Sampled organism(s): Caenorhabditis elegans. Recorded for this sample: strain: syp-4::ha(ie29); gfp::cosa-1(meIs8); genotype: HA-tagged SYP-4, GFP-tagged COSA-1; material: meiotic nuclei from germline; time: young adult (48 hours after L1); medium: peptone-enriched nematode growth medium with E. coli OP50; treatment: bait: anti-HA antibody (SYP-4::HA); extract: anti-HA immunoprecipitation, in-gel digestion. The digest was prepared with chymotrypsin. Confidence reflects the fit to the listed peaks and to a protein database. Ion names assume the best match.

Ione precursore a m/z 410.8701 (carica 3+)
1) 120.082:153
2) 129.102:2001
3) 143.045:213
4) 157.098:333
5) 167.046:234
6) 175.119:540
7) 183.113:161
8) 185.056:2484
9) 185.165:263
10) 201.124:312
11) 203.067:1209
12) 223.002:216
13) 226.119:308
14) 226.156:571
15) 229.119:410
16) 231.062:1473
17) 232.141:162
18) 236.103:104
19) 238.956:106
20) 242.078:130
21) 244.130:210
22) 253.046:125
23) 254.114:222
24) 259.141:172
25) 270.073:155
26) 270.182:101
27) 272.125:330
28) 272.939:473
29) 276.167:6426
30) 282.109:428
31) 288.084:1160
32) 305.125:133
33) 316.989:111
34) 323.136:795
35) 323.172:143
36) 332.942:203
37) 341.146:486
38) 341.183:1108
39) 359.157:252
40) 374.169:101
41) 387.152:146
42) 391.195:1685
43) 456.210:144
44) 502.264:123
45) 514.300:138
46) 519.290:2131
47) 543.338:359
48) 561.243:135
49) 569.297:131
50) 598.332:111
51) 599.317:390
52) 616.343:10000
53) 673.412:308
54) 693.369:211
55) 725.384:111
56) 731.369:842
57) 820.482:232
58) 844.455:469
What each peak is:
* 175.119 = y1 +R
* 276.167 = y2 +T
* 391.195 = y3 +D
* 519.290 = y4 +K
* 616.343 = y5 +P
* 731.369 = y6 +D
* 844.455 = y7 +I
* 231.062 = b2 +DD
* 288.084 = b3 +G
* 387.152 = b4 +V
* 259.141 = y2-NH3
* 374.169 = y3-NH3
* 502.264 = y4-NH3
* 598.332 = y5-H2O
* 599.317 = y5-NH3
* 270.073 = b3-H2O
* 203.067 = a2
* 359.157 = a4
* 129.102 = GV-CO internal
* 157.098 = GV internal
* 201.124 = ID-CO internal
* 226.156 = PK internal
* 229.119 = ID internal
* 244.130 = KD internal
* 270.182 = GVI internal
* 272.125 = DGV internal
* 341.183 = DPK internal
* 456.210 = DPKD internal
Interpretation: DDGVIDPKDTR
Confidence: secure
Modifications: none
Calculated monoisotopic mass: 1229.5888 Da
Precursor error: -0.3 ppm
Explained intensity: 78%
Cleavages seen: 9 of 10